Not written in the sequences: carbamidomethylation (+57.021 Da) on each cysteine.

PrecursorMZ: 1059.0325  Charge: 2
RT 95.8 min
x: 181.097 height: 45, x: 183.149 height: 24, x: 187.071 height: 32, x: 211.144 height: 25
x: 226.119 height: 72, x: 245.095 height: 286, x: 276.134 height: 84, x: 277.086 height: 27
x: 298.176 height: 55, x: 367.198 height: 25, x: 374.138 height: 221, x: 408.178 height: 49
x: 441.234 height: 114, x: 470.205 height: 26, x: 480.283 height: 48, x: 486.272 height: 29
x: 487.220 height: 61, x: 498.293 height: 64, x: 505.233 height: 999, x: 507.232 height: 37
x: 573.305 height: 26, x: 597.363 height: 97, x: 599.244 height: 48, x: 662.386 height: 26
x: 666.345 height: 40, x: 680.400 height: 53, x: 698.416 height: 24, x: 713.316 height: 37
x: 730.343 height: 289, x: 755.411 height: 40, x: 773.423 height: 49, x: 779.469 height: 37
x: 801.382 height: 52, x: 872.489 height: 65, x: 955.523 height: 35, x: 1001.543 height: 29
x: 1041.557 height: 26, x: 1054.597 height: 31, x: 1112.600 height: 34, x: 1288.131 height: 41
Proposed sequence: FQPLSSLVTVEDAPQPM(+15.99)EI
Certainty: confident, 99%
Other possibilities: nothing close
Monoisotopic mass: 2116.0398 Da | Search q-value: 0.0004 | Organism: Ectocarpus siliculosus | Measured neutral mass: 2116.050 Da
Fragment assignments: 505.23 y4 | 730.34 y6 | 245.10 int. PM(+15.99) | 374.14 int. PM(+15.99)E | 441.23 y4-CH4SO | 597.36 int. PLSSLV | 276.13 b2 | 226.12 int. QP | 872.49 b8 | 498.29 int. PLSSL | 487.22 y4-H2O | 298.18 int. PLS | 801.38 y7 | 408.18 y3 | 773.42 b7 | 666.35 y6-CH4SO | 755.41 b7-H2O | 713.32 y6-NH3 | 955.52 b9-H2O | 187.07 int. DA | 1054.60 b10-H2O | 486.27 b4 | 277.09 int. M(+15.99)E | 470.21 int. PQPM(+15.99) | 573.31 b5 | 211.14 int. PL | 183.15 int. PL-CO

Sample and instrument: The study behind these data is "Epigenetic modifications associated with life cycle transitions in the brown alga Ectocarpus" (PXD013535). Sampled organism(s): Ectocarpus siliculosus. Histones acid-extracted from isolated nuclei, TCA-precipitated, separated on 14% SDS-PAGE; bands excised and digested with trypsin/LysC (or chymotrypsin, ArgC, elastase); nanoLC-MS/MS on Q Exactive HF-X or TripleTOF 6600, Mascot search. Proteolysis: trypsin. Instrument: Q Exactive HF-X (fragmentation by HCD).